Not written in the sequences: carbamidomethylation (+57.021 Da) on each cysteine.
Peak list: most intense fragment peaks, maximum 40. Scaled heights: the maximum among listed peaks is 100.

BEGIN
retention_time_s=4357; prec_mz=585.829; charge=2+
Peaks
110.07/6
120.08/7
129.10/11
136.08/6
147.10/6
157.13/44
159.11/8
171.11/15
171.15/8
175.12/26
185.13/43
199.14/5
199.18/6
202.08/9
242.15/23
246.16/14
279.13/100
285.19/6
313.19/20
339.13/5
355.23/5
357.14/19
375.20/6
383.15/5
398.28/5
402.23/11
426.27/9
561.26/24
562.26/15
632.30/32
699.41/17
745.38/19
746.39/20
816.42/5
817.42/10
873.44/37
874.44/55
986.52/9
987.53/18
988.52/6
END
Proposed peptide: ALIGALAGEEAR
Confidence: secure
Mods: none; Molecular formula: C50H87N15O17; Calculated monoisotopic mass: 1169.6404 Da; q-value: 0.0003; Precursor neutral mass: 1169.643 Da
Interpreted peaks: a(2) (157.13); y(1) (175.12); b(2) (185.13); int IGA (242.15); y(2) (246.16); int GALA (313.19); b(4) (355.23); y(3) (375.20); a(5) (398.28); b(5) (426.27); y(5) (561.26); y(6) (632.30); y(7) (745.38); y(8) (816.42); y(9) (873.44); y(10) (986.52)

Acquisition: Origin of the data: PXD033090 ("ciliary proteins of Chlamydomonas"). This one is from Chlamydomonas reinhardtii. Experimental condition: strain: 21gr (CC-1690, mt+); genotype: wild type; material: cilia. The peptides result from digestion with trypsin. Setup: Q Exactive HF, HCD.